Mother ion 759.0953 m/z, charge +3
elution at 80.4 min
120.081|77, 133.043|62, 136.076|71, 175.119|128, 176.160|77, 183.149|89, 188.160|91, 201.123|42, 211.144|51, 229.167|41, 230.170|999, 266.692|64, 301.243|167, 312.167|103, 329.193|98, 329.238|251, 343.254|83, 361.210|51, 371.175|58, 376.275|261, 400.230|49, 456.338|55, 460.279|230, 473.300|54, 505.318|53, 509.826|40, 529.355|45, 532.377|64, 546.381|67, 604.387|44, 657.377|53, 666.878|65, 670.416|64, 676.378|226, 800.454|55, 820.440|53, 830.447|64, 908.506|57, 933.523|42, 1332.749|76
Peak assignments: 230.170: whole tag, 329.238: b1, 460.279: b2, 676.378: y6, 301.243: a1, 175.119: y1, 312.167: y3-NH3, 329.193: y3, 1332.749: y10, 136.076: imm Y, 666.878: y10 2+, 670.416: b4, 830.447: b5, 133.043: imm C(cam), 371.175: internal-PIC[Carbamidomethyl], 908.506: y14 2+, 800.454: b10 2+, 820.440: internal-PSK[TMT6plex]DY, 657.377: internal-PSK[TMT6plex]D, 400.230: y4, 933.523: internal-PSK[TMT6plex]DYI
Proposed peptide: [TMT6plex]-VMPIC[Carbamidomethyl]LPSK[TMT6plex]DYIAPGR 99%
Mods: a TMT 6/10/11-plex tag on the N-terminus, carbamidomethylation on C5 and a TMT 6/10/11-plex tag on K9 | Monoisotopic mass: 2274.2634 Da | Matched intensity: 69% | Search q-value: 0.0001 | Protein's organism: Mus musculus | Observed mass: 2274.264 Da | Residues whose order the peaks leave open: P3-I4, P7-D10, Y11-I12, P14-G15

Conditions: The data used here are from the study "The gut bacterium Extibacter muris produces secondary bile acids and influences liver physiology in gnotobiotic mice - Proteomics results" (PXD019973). organism=Mus musculus. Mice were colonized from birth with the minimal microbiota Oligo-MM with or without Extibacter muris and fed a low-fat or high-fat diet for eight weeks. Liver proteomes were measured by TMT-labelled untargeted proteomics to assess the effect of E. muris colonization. Conditions of this sample: material: liver. The protease here was trypsin. The instrument was Q Exactive HF.